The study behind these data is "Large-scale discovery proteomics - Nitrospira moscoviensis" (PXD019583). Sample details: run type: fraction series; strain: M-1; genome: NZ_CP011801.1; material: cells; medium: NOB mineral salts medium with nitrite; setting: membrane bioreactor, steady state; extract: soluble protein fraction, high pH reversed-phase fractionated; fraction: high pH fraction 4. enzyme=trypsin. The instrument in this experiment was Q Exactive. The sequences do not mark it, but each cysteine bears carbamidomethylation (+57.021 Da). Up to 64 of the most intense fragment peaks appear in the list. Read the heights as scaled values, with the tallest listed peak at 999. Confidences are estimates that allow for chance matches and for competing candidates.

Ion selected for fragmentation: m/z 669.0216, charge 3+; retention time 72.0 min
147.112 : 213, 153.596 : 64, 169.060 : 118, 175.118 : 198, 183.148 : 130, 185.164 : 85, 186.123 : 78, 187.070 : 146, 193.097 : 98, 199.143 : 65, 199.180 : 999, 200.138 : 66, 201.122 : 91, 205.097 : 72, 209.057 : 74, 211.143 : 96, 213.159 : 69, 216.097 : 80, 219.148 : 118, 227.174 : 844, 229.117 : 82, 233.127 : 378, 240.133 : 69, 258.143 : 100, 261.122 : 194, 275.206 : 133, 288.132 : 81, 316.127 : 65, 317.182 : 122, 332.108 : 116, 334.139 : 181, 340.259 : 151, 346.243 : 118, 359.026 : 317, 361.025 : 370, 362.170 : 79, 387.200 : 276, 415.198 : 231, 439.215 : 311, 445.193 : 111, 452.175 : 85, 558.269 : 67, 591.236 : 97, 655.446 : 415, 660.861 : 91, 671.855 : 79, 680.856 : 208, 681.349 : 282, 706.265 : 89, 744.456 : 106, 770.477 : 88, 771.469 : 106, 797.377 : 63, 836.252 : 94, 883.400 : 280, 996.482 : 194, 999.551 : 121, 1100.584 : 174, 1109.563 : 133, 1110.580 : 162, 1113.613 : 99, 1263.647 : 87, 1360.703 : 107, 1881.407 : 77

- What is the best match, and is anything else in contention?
  EGFVVLPYTNDDPIVAKK
Posterior probability: 99%

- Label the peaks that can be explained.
  * 147.112 = y1+
* 169.060 = b2-H2O+
* 187.070 = b2+
* 275.206 = y2+
* 316.127 = b3-H2O+
* 334.139 = b3+
* 346.243 = y3+
* 362.170 = int PYT
* 415.198 = b4-H2O+
* 591.236 = int PYTND
* 655.446 = y6+
* 671.855 = y12-H2O++
* 680.856 = y12++
* 706.265 = int PYTNDD
* 770.477 = y7+
* 999.551 = y9+
* 1100.584 = y10+
* 1263.647 = y11+
* 1360.703 = y12+